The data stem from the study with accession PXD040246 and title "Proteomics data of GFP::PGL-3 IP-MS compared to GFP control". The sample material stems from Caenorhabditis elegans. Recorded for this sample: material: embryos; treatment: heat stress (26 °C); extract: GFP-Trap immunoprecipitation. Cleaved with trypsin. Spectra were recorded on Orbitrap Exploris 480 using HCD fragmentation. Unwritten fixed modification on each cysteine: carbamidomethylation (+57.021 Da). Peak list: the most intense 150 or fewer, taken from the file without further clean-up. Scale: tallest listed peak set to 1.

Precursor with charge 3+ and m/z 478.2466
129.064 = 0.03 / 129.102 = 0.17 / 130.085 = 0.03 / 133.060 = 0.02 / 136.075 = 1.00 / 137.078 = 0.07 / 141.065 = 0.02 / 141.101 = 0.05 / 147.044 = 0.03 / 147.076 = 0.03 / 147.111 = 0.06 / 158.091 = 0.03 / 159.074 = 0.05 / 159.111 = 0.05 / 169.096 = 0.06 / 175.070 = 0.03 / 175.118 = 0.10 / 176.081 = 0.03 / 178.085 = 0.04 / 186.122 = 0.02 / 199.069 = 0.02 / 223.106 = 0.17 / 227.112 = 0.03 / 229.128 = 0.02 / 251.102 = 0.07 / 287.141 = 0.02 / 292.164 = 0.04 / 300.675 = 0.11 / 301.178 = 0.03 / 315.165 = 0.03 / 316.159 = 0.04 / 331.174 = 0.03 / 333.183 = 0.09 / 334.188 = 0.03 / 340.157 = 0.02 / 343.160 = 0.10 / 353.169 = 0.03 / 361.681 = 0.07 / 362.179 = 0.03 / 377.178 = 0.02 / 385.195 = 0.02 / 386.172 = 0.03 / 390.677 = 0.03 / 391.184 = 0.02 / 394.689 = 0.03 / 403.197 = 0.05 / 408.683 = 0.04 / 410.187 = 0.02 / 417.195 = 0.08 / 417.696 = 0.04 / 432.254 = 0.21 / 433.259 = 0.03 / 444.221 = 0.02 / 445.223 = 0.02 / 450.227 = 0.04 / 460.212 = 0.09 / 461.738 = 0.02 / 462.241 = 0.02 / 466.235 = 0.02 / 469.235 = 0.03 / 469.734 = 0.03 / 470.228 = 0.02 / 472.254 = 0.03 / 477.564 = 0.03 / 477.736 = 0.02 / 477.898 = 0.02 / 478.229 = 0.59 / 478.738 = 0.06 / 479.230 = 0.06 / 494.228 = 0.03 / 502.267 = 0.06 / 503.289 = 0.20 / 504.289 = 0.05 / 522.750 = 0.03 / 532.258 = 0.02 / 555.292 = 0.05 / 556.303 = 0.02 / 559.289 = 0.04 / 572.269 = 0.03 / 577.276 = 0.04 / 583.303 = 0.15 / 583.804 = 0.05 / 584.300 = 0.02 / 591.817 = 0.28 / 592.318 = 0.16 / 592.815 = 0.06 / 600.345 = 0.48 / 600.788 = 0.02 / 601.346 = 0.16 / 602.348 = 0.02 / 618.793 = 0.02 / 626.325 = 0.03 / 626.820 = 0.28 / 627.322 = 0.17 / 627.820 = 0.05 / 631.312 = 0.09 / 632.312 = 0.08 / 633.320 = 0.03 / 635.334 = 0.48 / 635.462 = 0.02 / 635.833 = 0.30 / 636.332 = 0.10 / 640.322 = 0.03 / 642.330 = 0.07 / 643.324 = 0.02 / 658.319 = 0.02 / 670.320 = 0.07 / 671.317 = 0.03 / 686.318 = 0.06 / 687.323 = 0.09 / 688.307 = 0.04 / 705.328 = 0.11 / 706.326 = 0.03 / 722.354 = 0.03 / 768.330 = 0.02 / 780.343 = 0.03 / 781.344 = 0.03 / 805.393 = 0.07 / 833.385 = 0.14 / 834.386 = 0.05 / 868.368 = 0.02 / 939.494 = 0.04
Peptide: YSSRPNQPAVSAR (confidence 99%)
Mass error: -2.7 ppm; Explained intensity: 67%; From protein: Wings apart-like protein homolog 1 (wapl-1, H2L0H5); Residues: 179-191; Organism: Caenorhabditis elegans
Labelled peaks: 136.075 imm(Y), 137.078 imm(Y) 13C, 141.065 int(SA-H2O), 141.101 int(PA-CO), 147.076 int(SS-CO), 158.091 y1-NH3, 159.074 int(SA), 169.096 int(PA), 175.070 int(SS), 175.118 y1, 223.106 a2, 229.128 y2-NH3, 251.102 b2, 287.141 b5-H2O^2, 292.164 y6-NH3^2, 300.675 y6^2, 301.178 y6^2 13C, 316.159 y3-NH3, 331.174 int(SSR), 333.183 y3, 334.188 y3 13C, 340.157 int(PNQ), 353.169 b6^2, 408.683 b7-NH3^2, 417.195 b7^2, 417.696 b7^2 13C, 432.254 y4, 433.259 y4 13C, 461.738 y9-NH3^2, 462.241 y9-NH3^2 13C, 466.235 a4, 494.228 b4, 503.289 y5, 504.289 y5 13C, 583.303 y11-NH3^2, 583.804 y11-NH3^2 13C, 591.817 y11^2, 592.318 y11^2 13C, 592.815 y11^2 13C2, 600.345 y6, 601.346 y6 13C, 602.348 y6 13C2, 626.325 y12-H2O^2, 626.820 y12-NH3^2, 627.322 y12-NH3^2 13C, 627.820 y12-NH3^2 13C2, 635.334 y12^2, 635.833 y12^2 13C, 636.332 y12^2 13C2, 687.323 b6-H2O, 688.307 b6-NH3, 705.328 b6, 706.326 b6 13C, 805.393 a7, 833.385 b7, 834.386 b7 13C, 939.494 y9